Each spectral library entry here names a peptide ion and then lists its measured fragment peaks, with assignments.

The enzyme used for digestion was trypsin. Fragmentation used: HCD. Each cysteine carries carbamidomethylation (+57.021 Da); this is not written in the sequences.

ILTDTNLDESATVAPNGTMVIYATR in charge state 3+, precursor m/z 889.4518
• 173.13 2 internal-TV-CO
• 175.12 3 y1
• 178.32 6
• 199.18 10 a2
• 201.12 2 internal-TV
• 212.10 5 internal-PN
• 227.18 9 b2
• 242.11 3
• 249.12 2
• 269.12 2 internal-PNG
• 276.17 2 y2
• 277.12 3
• 303.18 2 y5-H2O^2+
• 347.20 4 y3
• 351.17 2
• 352.16 2
• 353.15 2
• 355.16 2
• 369.18 3
• 370.17 2 internal-PNGT
• 373.21 2
• 450.23 2
• 468.25 4
• 486.18 2
• 510.27 9 y4
• 542.76 2
• 544.30 1 b5
• 545.26 3
• 578.28 2
• 581.33 2
• 600.28 2 internal-PNGTMV
• 602.81 5 y11-H2O^2+
• 611.82 21 y11^2+
• 619.80 4
• 623.35 12 y5
• 628.32 6
• 628.80 6
• 638.82 2 y12-NH3^2+
• 640.33 2 b6-H2O
• 641.31 2 b6-NH3
• 647.34 6 y12^2+
• 658.34 4 b6
• 660.28 2
• 678.34 3
• 713.31 2
• 722.42 11 y6
• 739.89 1
• 741.40 4
• 753.41 2 b7-H2O
• 754.40 2 b7-NH3
• 771.42 6 b7
• 776.43 1
• 789.33 2
• 853.46 13 y7
• 858.40 1
• 872.46 2
• 880.46 2
• 886.45 4 b8
• 910.57 3
• 929.38 2
• 954.51 6 y8
• 962.49 2
• 997.48 2 b9-H2O
• 1011.53 14 y9
• 1015.49 7 b9
• 1027.53 2
• 1030.43 5
• 1038.54 3
• 1042.47 1
• 1048.44 2
• 1051.53 12
• 1061.21 3
• 1084.51 5 b10-H2O
• 1094.23 2
• 1102.53 3 b10
• 1108.55 2 y10-NH3
• 1125.57 12 y10
• 1129.50 2
• 1132.60 2
• 1136.54 2
• 1142.57 2
• 1143.52 2
• 1155.55 3 b11-H2O
• 1162.56 2
• 1173.56 3 b11
• 1179.59 14
• 1204.61 5 y11-H2O
• 1205.60 8 y11-NH3
• 1222.62 100 y11
• 1238.59 4
• 1256.60 17 b12-H2O
• 1274.61 3 b12
• 1275.63 3
• 1276.64 3 y12-NH3
• 1292.67 12
• 1293.66 30 y12
• 1355.67 2 b13-H2O
• 1391.74 2
• 1392.73 5 y13
• 1493.78 2 y14
Confidence: near certain, 99%

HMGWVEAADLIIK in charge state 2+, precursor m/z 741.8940
• 129.10 6 y1-H2O
• 130.09 4 y1-NH3
• 131.08 3
• 136.08 32
• 147.11 9 y1
• 159.08 5
• 175.12 6
• 178.32 8
• 178.32 3
• 193.11 21
• 213.09 2
• 235.14 6
• 241.11 8 a2
• 249.16 2
• 260.20 15 y2
• 263.14 3
• 269.11 35 b2
• 274.10 11
• 277.15 2
• 288.20 3
• 299.06 5
• 300.68 12
• 304.13 2
• 308.12 4 b3-H2O
• 326.13 4 b3
• 328.11 9
• 344.19 3
• 345.14 5
• 359.03 3
• 373.28 4 y3
• 385.14 12
• 396.15 3
• 413.20 3
• 414.16 4
• 419.16 2
• 432.17 3
• 435.22 3
• 438.16 3
• 441.20 3
• 456.17 6
• 470.22 6
• 484.21 5 a4
• 486.36 8 y4
• 498.22 5
• 499.21 3 b9^2+
• 500.24 2
• 503.29 9
• 506.19 3
• 512.21 7 b4
• 541.26 3
• 551.25 4
• 555.76 2 b10^2+
• 559.21 4
• 569.26 7
• 577.22 9
• 583.32 3
• 595.24 4
• 600.35 58
• 601.39 3 y5
• 611.28 7 b5
• 613.32 2
• 621.29 3
• 669.87 4
• 670.35 4
• 672.43 3 y6
• 687.38 100
• 690.31 8
• 708.32 7
• 732.32 5
• 732.89 4 precursor-H2O^2+
• 761.35 8
• 779.36 6
• 786.45 64
• 811.36 3 b7
• 818.37 3
• 836.38 3
• 842.40 5
• 872.51 10 y8
• 882.39 3 b8
• 949.51 67
• 955.49 3
• 971.58 11 y9
• 997.42 25 b9
• 1029.53 5
• 1062.59 7
• 1082.51 3 a10
• 1110.50 25 b10
• 1128.60 3
• 1157.66 5 y10
• 1163.48 8
• 1177.62 4
• 1214.68 37 y11
• 1223.59 19 b11
• 1258.56 4
• 1276.57 6
• 1292.65 2
• 1336.67 4 b12
• 1345.72 12 y12
• 1389.70 3
• 1446.72 3
Confidence: near certain, 99%